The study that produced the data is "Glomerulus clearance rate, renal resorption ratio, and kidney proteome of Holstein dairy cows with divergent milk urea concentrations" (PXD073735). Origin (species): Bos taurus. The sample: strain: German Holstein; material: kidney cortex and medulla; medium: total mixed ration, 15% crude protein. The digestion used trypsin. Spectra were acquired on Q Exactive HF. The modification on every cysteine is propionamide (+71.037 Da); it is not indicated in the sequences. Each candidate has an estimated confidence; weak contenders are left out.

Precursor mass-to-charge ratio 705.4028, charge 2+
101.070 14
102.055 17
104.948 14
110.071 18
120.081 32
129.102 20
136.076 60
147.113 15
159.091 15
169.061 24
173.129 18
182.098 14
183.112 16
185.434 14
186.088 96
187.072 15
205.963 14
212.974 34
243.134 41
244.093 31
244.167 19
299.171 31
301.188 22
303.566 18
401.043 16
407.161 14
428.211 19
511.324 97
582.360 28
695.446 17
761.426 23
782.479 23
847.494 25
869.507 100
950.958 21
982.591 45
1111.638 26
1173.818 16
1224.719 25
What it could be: {"GQLEISSLAPLGPK": 0.99}
PTMs: none
Monoisotopic mass: 1408.7926 Da
Precursor mass error: -1.1 ppm
Share of listed intensity explained: 61%
Cleavages seen: 11 of 13
Neutral mass: 1408.791 Da
Order taken from the database: G1-Q2, P10-L11
Peak annotations:
  101.070 immonium Q
  102.055 immonium E
  129.102 y1-H2O
  147.113 y1
  169.061 b2-NH3
  186.088 b2
  243.134 int. LE
  244.167 y2
  299.171 b3
  301.188 y3
  428.211 b4
  511.324 y5
  582.360 y6
  695.446 y7
  782.479 y8
  869.507 y9
  982.591 y10
  1111.638 y11
  1224.719 y12